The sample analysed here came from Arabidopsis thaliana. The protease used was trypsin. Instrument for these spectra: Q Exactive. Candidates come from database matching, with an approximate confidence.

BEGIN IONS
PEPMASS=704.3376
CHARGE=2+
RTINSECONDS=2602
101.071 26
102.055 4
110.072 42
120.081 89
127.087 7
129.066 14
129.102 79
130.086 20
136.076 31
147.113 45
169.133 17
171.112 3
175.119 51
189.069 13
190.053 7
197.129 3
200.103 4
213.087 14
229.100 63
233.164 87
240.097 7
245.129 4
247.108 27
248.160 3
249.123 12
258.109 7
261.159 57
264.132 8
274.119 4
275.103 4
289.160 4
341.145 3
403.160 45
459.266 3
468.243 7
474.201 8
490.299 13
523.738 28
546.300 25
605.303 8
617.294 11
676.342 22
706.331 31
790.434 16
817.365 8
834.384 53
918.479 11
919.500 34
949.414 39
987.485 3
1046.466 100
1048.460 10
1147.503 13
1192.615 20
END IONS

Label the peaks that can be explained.
175.119: y1
289.160: y2
546.300: y5
706.331: y6
834.384: y7
1046.466: y9
523.738: y9(2+)
1147.503: y10
261.159: b2
459.266: b4
949.414: b8
817.365: y7-NH3
233.164: a2
171.112: internal-GI
213.087: internal-PD
249.123: internal-FT
341.145: internal-PDQ
101.071: immonium Q
120.081: immonium F

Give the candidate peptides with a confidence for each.
IFTPDQC(+57.02)SGINR, very strong